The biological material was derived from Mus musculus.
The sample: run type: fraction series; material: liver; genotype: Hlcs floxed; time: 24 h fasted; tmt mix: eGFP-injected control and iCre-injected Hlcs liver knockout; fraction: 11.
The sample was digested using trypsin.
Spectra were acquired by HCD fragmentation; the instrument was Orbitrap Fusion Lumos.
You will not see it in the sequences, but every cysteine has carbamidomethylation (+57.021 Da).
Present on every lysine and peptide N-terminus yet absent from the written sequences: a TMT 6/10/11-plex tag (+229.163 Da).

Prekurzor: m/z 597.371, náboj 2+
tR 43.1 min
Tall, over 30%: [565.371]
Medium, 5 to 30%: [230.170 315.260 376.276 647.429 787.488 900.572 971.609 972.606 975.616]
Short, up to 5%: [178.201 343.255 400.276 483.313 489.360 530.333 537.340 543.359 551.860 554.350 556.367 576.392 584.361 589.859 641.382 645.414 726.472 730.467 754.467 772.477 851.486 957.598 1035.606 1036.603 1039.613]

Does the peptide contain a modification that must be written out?
Yes, the peptide has oxidation on M3.

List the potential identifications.
1. IGM[+15.9949]ASLK - 98%

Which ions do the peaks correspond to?
230.170 tag ion; 315.260 a1; 343.255 b1; 376.276 y1; 400.276 b2; 483.313 b3-CH4SO; 489.360 y2; 554.350 b4-CH4SO; 565.371 parent-CH4SO^2; 576.392 y3; 641.382 b5-CH4SO; 647.429 y4; 730.467 y5-CH4SO; 754.467 b6-CH4SO; 787.488 y6-CH4SO; 851.486 y6

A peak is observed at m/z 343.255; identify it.
m/z 343.255 represents b1, namely the first residue (I), charge 1+.

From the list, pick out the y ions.
y1, y2, y3, y4 and y6.

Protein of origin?
Long-chain fatty acid transport protein 2 (Slc27a2, O35488), residues 524 to 530 (not unique: other genes encoding it, 1).